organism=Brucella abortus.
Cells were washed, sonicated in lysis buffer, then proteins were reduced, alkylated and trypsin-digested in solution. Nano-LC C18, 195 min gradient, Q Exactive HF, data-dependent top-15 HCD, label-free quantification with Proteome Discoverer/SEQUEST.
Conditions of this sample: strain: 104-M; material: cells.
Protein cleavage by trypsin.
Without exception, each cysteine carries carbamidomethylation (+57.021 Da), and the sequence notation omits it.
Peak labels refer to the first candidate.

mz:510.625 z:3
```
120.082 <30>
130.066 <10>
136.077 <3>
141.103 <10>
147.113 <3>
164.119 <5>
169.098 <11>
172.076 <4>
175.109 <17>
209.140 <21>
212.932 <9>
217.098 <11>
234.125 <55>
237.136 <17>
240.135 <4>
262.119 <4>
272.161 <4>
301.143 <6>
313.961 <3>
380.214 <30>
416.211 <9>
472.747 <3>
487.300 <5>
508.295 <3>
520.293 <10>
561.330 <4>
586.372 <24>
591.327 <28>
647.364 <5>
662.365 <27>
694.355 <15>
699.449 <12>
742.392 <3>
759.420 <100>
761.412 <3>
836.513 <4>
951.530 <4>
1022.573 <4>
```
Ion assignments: [(586.372, "y5"), (209.140, "a2"), (237.136, "b2"), (694.355, "b7"), (699.449, "y6"), (416.211, "b8(2+)"), (647.364, "y12(2+)"), (487.300, "y4"), (561.330, "y10(2+)"), (951.530, "y8"), (272.161, "int(VTA)"), (1022.573, "y9"), (836.513, "y7"), (508.295, "b5"), (472.747, "b9(2+)")]
Best hit: HVTAVADHLVQALR
How sure: secure
Lower-ranked matches: -
PTMs: none
Elemental formula: C67H112N22O19
Intensity explained: 26%
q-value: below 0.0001
Precursor neutral mass: 1528.853 Da
Residues whose order the peaks leave open: H1-V2, T3-A4, Q11-R14